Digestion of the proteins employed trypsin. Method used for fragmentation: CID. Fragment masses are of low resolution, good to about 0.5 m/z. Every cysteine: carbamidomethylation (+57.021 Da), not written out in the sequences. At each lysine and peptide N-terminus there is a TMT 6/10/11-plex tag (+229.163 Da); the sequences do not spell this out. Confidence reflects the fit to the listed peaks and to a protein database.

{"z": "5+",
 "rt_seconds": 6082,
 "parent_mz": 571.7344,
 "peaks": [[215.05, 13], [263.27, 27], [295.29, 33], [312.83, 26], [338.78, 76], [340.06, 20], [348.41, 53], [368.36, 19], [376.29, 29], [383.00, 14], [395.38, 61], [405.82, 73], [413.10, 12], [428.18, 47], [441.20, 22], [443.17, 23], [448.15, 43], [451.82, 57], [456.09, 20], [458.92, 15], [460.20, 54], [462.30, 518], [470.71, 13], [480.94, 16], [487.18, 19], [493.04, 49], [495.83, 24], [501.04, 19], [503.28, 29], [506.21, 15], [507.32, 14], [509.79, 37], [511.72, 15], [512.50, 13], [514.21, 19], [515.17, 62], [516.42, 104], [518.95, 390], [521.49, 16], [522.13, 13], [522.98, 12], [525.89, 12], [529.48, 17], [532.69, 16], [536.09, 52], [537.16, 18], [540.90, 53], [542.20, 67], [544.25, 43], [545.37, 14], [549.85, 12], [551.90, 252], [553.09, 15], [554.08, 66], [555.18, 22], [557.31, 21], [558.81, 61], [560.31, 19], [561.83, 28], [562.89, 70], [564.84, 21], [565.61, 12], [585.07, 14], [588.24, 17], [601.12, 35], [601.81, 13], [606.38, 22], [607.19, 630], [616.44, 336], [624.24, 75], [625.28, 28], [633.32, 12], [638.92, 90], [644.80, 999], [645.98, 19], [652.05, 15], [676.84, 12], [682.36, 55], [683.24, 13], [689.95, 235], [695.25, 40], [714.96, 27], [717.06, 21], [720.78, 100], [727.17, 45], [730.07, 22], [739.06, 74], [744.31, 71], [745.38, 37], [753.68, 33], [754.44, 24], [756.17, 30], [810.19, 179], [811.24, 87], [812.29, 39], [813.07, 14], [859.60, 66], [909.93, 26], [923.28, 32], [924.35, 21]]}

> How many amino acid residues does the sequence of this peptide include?
Residues: 22.

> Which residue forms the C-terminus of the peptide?
Lysine, written K.

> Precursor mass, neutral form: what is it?
The value is 2853.636 Da, the product of (m/z − 1.00728) and 5.

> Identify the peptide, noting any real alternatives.
VVPVADIITPNQFEAELLSGRK
ID confidence: confident, 99%

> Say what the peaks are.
{"376.29": "y1", "516.42": "y7++", "551.90": "y8++", "616.44": "y9++", "689.95": "y10++", "607.19": "y14+++", "644.80": "y15+++", "720.78": "y17+++", "428.18": "b2", "462.30": "b7++", "518.95": "b8++", "638.92": "y15-H2O+++", "810.19": "y20+++ or b6"}